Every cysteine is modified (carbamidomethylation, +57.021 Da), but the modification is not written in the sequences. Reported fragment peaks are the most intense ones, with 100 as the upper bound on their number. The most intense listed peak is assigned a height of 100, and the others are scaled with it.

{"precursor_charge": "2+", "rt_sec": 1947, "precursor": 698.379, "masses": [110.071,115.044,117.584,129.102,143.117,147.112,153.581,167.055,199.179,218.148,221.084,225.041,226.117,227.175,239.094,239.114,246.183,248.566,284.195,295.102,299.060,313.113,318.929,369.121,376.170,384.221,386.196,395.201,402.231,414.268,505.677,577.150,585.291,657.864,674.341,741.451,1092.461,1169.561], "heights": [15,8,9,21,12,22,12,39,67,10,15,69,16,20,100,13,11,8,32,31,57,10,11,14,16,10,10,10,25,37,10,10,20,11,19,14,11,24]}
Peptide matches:
* LIGLSTHNADQVK, 90%
Intensity explained: 27% | Protein: Thiamine-phosphate synthase (thiE, A0A0K2GC15)
Fragment ions: [(199.179, "a2"), (284.195, "b3"), (147.112, "y1"), (129.102, "y1-H2O"), (227.175, "b2"), (585.291, "y11(2+)"), (674.341, "y6"), (110.071, "imm(H)"), (246.183, "y2")]

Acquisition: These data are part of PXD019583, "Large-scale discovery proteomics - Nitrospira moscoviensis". Species sampled: Nitrospira moscoviensis. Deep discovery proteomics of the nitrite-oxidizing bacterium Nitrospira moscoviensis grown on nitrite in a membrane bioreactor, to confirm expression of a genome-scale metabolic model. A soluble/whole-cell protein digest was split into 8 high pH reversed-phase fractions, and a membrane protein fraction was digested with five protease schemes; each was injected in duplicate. Sample details: run type: fraction series; strain: M-1; genome: NZ_CP011801.1; material: cells; medium: NOB mineral salts medium with nitrite; setting: membrane bioreactor, steady state; extract: soluble protein fraction, high pH reversed-phase fractionated; fraction: high pH fraction 5. Peptides were produced with trypsin as the protease. Instrument of acquisition: Q Exactive.